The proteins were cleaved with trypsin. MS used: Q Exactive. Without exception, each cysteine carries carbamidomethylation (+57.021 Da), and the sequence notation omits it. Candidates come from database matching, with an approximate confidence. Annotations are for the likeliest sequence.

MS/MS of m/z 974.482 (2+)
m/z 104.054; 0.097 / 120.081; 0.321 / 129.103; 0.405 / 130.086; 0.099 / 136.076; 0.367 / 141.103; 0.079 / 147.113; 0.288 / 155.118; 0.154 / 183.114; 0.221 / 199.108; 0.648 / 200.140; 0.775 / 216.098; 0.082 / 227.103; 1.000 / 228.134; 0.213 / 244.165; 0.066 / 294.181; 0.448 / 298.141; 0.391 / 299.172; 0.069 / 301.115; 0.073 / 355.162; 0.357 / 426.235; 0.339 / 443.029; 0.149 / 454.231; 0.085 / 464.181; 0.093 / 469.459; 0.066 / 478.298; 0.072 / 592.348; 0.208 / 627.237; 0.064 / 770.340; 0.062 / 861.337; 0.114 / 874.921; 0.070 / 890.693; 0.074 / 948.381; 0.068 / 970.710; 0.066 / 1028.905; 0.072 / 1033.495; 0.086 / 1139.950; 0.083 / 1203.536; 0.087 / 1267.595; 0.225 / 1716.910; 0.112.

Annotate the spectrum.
[(147.113, "y1"), (294.181, "y2"), (478.298, "y4"), (592.348, "y5"), (1033.495, "y8"), (1267.595, "y10"), (228.134, "b2"), (454.231, "b4"), (129.103, "y1-H2O"), (130.086, "y1-NH3"), (200.140, "a2"), (426.235, "a4"), (298.141, "int(PEA)"), (299.172, "int(NAI)"), (301.115, "int(DNA)"), (355.162, "int(PEAG)"), (464.181, "int(YDNA)"), (120.081, "imm F"), (136.076, "imm Y")]

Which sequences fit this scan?
NLPEAGVSFYYDNAIFK (firm, 99%)

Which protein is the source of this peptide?
PSP1 C-terminal domain protein (TPHV1_80048, A0A0B7H230, Treponema phagedenis), residues 252 to 268; the same sequence is also encoded elsewhere (other genes: 1).

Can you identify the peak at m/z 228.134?
The peak at m/z 228.134 belongs to b2, i.e. the first 2 residues (NL), charge 1+.